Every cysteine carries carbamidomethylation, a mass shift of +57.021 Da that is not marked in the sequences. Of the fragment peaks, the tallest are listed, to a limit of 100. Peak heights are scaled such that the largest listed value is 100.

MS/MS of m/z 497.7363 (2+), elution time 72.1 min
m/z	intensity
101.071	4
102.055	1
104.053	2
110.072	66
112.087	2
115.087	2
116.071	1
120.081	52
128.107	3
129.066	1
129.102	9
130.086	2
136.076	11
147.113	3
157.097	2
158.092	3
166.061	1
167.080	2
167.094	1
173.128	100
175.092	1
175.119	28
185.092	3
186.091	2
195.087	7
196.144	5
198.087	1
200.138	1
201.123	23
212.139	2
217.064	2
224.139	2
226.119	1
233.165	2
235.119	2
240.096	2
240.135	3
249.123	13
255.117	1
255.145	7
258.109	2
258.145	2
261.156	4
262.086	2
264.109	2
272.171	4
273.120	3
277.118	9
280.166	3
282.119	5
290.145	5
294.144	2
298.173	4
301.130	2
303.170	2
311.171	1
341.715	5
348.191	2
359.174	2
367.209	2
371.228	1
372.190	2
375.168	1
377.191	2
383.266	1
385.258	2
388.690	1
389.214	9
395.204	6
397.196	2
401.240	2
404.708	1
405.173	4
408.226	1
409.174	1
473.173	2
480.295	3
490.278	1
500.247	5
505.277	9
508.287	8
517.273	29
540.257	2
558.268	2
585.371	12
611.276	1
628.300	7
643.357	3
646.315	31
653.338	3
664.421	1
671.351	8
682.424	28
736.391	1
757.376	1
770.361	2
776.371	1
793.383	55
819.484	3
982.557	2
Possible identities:
1. M(ox)NLDPFNK 90%
Molecular formula: C43H67N11O14S
Precursor mass error: -0.9 ppm
Share of listed intensity explained: 13%
Bond coverage: 6 of 7
Peaks accounted for:
- imm M, 104.053
- imm F, 120.081
- y(1)-H2O, 129.102
- y(1)-NH3, 130.086
- y(1), 147.113
- b(2)-CH4SO, 198.087
- y(2), 261.156
- b(2), 262.086
- b(3)-CH4SO, 311.171
- b(3), 375.168
- y(3), 408.226
- b(4)-NH3, 473.173
- y(4), 505.277
Probably co-isolated: HGSIIYHPSLLPR/3 at m/z 497.28, with y(1) 175.119, b(2) 195.087, y(2) 272.171, b(3) 282.119, y(3) 385.258, b(4) 395.204, b(5) 508.287, y(5) 585.371, b(6) 671.351, y(6) 682.424, y(7) 819.484

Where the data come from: Sample from Mus musculus. The sample: genotype: wild type; material: kidney; extract: integral membrane fraction (carbonate-extracted); time: adult. The protease here was trypsin.